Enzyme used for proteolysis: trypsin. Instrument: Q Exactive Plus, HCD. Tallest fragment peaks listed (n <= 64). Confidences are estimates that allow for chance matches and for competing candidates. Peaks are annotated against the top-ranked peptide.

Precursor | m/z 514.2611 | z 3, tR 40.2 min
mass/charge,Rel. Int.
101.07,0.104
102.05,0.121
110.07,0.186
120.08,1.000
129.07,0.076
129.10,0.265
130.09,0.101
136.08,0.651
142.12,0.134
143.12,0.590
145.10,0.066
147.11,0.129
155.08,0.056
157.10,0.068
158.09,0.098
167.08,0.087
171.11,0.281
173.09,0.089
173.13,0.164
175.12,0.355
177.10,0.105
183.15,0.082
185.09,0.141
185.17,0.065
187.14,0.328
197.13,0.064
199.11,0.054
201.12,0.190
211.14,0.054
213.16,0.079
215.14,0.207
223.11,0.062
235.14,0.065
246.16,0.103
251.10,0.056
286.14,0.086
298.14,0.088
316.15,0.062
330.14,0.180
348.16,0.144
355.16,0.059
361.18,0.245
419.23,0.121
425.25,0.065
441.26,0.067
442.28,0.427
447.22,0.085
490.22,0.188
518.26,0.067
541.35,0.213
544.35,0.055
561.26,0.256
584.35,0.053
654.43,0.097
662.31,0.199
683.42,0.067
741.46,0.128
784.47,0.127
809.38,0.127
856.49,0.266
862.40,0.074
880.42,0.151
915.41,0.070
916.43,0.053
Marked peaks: none
Proposed peptides: no peptide assigned